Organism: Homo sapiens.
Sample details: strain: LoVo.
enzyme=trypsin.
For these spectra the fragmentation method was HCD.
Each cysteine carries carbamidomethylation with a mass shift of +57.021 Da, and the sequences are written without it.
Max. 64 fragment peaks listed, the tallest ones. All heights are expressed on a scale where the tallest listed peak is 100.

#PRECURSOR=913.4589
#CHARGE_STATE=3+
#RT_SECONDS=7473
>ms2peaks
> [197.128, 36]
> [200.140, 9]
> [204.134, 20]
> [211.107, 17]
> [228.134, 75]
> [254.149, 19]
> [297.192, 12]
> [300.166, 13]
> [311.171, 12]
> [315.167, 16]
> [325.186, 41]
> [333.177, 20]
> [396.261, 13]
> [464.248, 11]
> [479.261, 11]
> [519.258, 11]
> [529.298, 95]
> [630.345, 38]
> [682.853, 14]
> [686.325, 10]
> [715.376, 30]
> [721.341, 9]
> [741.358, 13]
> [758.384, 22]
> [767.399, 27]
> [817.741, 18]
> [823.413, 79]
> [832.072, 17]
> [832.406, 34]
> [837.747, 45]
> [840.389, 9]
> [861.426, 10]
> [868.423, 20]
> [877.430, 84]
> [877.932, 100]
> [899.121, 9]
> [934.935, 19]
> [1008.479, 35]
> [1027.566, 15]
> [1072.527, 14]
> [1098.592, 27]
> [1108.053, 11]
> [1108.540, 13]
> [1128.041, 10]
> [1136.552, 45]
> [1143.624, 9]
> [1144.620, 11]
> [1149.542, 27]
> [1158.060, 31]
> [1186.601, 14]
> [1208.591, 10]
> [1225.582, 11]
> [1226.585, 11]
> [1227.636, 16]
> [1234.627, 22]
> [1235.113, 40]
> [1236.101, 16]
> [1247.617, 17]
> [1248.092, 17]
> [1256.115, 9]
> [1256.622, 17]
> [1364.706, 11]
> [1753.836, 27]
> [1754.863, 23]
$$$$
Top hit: (carb)-LNPVGAKFDPYEHEALFHTPVEGK, moderate, 80%; LNPVGAK(carb)FDPYEHEALFHTPVEGK, very weak, 20%
From protein: GrpE protein homolog 1, mitochondrial (GRPEL1, Q9HAV7)
Taxon: Homo sapiens
Precursor neutral mass: 2737.355 Da
Annotation, assuming the first:
| m/z | ion |
|---|---|
| 204.134 | y2 |
| 228.134 | int. VGA |
| 254.149 | int. PVG |
| 311.171 | int. NPV |
| 315.167 | y3-H2O |
| 325.186 | int. PVGA |
| 333.177 | y3 |
| 529.298 | y5 |
| 630.345 | y6 |
| 682.853 | y12²⁺ |
| 767.399 | y7 |
| 823.413 | y22³⁺ |
| 861.426 | y23³⁺ |
| 868.423 | y15-H2O²⁺ |
| 877.430 | y15²⁺ |
| 877.932 | y15²⁺ isotope |
| 934.935 | y16²⁺ |
| 1008.479 | y17²⁺ |
| 1027.566 | y9 |
| 1072.527 | y18²⁺ |
| 1098.592 | y10 |
| 1108.053 | y19²⁺ |
| 1128.041 | y20-NH3²⁺ |
| 1136.552 | y20²⁺ |
| 1227.636 | y11 |
| 1234.627 | y22²⁺ |
| 1364.706 | y12 |
| 1753.836 | y15 |